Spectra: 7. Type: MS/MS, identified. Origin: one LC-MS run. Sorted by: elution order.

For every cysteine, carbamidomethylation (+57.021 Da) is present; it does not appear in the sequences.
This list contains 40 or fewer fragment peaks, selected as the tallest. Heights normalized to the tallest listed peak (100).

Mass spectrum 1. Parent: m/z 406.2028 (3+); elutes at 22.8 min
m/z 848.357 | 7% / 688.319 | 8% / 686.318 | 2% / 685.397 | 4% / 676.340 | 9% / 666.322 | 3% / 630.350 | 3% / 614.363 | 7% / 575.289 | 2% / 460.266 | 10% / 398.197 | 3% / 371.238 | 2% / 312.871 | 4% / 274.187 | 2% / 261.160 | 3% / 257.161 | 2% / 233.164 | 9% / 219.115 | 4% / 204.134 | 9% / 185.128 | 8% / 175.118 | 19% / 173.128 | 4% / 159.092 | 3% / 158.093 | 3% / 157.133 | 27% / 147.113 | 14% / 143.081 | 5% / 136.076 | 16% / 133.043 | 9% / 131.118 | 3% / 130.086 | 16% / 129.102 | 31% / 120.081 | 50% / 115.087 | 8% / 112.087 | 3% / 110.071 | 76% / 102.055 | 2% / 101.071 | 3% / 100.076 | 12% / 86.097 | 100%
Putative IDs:
#1 IAALCTESHSK	fairly high, 90%
Calculated mass: 1215.5918 Da | Explained intensity: 62%
Peak labels: 147.113: y1+; 688.319: y6+; 848.357: y7+; 185.128: b2+; 129.102: y1-H2O+; 130.086: y1-NH3+; 157.133: a2+; 115.087: int(AA-CO); 143.081: int(AA); 86.097: Imm-L/I; 102.055: Imm-E; 110.071: Imm-H; 133.043: Imm-C(cam)

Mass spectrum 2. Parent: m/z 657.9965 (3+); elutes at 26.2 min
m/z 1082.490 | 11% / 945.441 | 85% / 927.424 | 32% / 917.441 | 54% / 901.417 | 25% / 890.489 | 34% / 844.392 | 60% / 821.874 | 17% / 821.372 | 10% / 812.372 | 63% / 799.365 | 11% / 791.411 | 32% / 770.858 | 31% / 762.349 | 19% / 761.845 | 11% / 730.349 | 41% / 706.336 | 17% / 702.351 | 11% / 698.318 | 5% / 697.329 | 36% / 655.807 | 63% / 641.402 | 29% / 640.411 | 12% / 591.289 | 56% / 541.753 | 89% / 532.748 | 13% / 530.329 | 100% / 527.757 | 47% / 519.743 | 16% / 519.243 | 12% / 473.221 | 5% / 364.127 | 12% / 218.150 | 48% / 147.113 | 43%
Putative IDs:
#1 RESTGAGANTHVETETLAK	high, 99%
Calculated mass: 1970.9657 Da | Explained intensity: 77%
Peak labels: 147.113: y1+; 218.150: y2+; 791.411: y7+; 890.489: y8+; 730.349: b8+; 844.392: b9+; 945.441: b10+; 473.221: b10++; 1082.490: b11+; 541.753: b11++; 591.289: b12++; 655.807: b13++; 706.336: b14++; 770.858: b15++; 821.372: b16++; 927.424: b10-H2O+; 532.748: b11-H2O++; 697.329: b14-H2O++; 761.845: b15-H2O++; 762.349: b15-NH3++; 812.372: b16-H2O++; 702.351: a8+; 917.441: a10+; 821.874: b16++ 13C

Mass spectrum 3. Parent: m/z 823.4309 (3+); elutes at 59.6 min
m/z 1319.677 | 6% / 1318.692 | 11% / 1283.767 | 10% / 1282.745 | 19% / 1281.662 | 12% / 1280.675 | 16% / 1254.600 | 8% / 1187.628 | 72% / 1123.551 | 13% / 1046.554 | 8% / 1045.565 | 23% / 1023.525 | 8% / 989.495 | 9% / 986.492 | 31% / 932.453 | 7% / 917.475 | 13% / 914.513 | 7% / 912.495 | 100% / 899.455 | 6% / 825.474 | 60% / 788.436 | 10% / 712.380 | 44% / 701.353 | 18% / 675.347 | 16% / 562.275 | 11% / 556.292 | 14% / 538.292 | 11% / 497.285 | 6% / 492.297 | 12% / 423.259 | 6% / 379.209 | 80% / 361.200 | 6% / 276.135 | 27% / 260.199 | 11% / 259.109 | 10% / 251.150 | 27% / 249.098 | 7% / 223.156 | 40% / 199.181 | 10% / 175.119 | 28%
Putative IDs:
#1 IQHIICTGNLCIKEIHDYLK	high, 99%
Calculated mass: 2467.2716 Da | Explained intensity: 26%
Peak labels: 260.199: y2+; 423.259: y3+; 538.292: y4+; 675.347: y5+; 788.436: y6+; 917.475: y7+; 1045.565: y8+; 1318.692: y10+; 932.453: y15++; 379.209: b3+; 492.297: b4+; 1023.525: b17++; 899.455: y7-H2O+; 361.200: b3-H2O+

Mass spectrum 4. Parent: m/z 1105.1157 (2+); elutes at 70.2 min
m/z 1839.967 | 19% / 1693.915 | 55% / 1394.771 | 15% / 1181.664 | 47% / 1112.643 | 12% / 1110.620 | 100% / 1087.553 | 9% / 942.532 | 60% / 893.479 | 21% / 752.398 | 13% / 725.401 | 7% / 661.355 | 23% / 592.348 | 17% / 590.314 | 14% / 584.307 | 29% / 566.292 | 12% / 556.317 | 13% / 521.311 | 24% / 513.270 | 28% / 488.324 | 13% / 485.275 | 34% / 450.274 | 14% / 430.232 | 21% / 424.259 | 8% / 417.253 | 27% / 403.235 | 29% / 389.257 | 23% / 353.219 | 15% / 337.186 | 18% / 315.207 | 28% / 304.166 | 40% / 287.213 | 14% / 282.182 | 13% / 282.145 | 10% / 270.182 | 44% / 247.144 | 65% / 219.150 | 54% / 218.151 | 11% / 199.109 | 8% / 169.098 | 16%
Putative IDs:
#1 VFVGLPTTGGVAPAPAIAATEAKA	fairly high, 90%
Calculated mass: 2208.2154 Da | Explained intensity: 73%
Peak labels: 218.151: y2+; 590.314: y6+; 661.355: y7+; 942.532: y10+; 1110.620: y12+; 1181.664: y13+; 1394.771: y16+; 1693.915: y19+; 247.144: b2+; 403.235: b4+; 219.150: a2+; 169.098: int(AP); 199.109: int(PT); 270.182: int(VGL); 282.182: int(PAI); 304.166: int(FVG); 337.186: int(APAP); 353.219: int(APAI); 417.253: int(FVGL); 424.259: int(PAIAA); 430.232: int(TEAK); 450.274: int(PAPAI); 513.270: int(PTTGGV); 521.311: int(PAPAIA)

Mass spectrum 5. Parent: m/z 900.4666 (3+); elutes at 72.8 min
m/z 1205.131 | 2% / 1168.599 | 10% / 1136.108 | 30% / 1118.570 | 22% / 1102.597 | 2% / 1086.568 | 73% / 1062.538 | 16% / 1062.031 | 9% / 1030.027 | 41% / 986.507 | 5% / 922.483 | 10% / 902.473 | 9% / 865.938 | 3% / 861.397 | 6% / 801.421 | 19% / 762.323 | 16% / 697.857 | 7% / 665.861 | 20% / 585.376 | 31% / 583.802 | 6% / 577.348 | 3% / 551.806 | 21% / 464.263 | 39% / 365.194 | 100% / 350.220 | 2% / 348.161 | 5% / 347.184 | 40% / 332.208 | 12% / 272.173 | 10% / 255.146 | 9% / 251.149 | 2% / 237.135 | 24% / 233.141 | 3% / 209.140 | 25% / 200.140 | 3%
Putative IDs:
#1 NLHVLSQLEGVDLDM[Oxidation]YRDTVLPR	fairly high, 90%
Calculated mass: 2698.3749 Da | Explained intensity: 80%
Peak labels: 272.173: y2+; 585.376: y5+; 583.802: y9++; 697.857: y11++; 1062.031: y18++; 1118.570: y19++; 365.194: b3+; 464.263: b4+; 577.348: b5+; 255.146: y2-NH3+; 1102.597: y9-CH4SO+; 551.806: y9-CH4SO++; 665.861: y11-CH4SO++; 1030.027: y18-CH4SO++; 1086.568: y19-CH4SO++; 347.184: b3-H2O+; 200.140: a2+; 209.140: int(HV-CO); 237.135: int(HV); 251.149: int(LH); 350.220: int(LHV); 1062.538: y18++ 13C

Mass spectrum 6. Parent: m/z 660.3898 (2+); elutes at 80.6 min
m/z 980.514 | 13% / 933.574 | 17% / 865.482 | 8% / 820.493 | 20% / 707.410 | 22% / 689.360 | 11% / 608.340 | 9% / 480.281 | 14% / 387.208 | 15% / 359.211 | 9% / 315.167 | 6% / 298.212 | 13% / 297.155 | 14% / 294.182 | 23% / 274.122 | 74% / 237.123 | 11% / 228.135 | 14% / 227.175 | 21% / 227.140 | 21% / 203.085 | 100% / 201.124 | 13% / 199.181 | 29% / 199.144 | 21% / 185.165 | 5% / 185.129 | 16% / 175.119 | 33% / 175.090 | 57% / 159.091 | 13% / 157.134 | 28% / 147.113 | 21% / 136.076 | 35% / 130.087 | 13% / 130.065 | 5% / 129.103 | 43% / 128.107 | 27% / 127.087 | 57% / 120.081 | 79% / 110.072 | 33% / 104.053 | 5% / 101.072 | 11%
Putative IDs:
#1 AMAIILVQSVFK	high, 99%
Calculated mass: 1318.7683 Da | Explained intensity: 69%
Peak labels: 147.113: y1+; 294.182: y2+; 480.281: y4+; 608.340: y5+; 707.410: y6+; 820.493: y7+; 933.574: y8+; 203.085: b2+; 274.122: b3+; 387.208: b4+; 129.103: y1-H2O+; 130.087: y1-NH3+; 175.090: a2+; 359.211: a4+; 157.134: int(AI-CO); 185.129: int(AI); 199.181: int(II-CO); 227.175: int(II); 228.135: int(VQ); 297.155: int(VQS-H2O); 298.212: int(AII); 315.167: int(VQS); 101.072: Imm-Q; 104.053: Imm-M; 120.081: Imm-F

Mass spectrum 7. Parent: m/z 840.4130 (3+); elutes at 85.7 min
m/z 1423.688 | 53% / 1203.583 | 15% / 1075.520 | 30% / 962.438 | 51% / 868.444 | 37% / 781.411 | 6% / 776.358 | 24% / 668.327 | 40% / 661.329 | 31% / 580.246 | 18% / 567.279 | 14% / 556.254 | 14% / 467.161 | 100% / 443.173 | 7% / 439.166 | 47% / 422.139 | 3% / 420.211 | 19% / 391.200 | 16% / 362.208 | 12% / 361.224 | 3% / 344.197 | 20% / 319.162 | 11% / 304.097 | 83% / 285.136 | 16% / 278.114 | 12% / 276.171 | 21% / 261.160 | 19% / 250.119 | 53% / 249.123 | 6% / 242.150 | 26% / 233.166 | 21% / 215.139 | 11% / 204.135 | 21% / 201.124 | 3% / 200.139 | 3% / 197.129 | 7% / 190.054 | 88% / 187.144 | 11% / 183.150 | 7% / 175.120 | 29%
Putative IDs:
#1 [Acetyl]-M[Oxidation]NYLLGAFKPACNISITFTDGK	high, 99%
Calculated mass: 2518.2236 Da | Explained intensity: 72%
Peak labels: 204.135: y2+; 319.162: y3+; 420.211: y4+; 567.279: y5+; 668.327: y6+; 781.411: y7+; 868.444: y8+; 1423.688: y13+; 190.054: b1+; 304.097: b2+; 467.161: b3+; 580.246: b4+; 439.166: a3+; 187.144: int(IT-CO); 197.129: int(IT-H2O); 201.124: int(IS); 215.139: int(IT); 242.150: int(LGA); 249.123: int(TF); 250.119: int(NY-CO); 276.171: int(FK); 278.114: int(NY); 391.200: int(NYL); 443.173: int(PACN); 556.254: int(PACNI)
Probable second peptide in the scan: IFTLQIWDTAGQER [z=2] - 175.120: y1+; 261.160: b2+; 362.208: b3+; 661.329: y6+; 776.358: y7+; 962.438: y8+; 1075.520: y9+; 1203.583: y10+

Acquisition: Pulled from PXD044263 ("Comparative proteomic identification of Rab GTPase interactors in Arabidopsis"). Derived from Arabidopsis thaliana. Liquid-grown seedling roots treated with NAA; DTSSP crosslinking, microsome solubilisation in CHAPS, anti-GFP magnetic bead co-IP; short SDS-PAGE, in-gel trypsin digestion; C18 nanoLC 60 min gradient, Q Exactive HF, top-12 HCD. Sample details: strain: Col-0; material: roots; treatment: naphthyl acetic acid; dose: 5 µM; time: 3 days after treatment (17 days growth); medium: 0.3x Murashige and Skoog, 1% sucrose, liquid; extract: anti-GFP co-immunoprecipitation of crosslinked microsomes. The enzyme used for digestion was trypsin.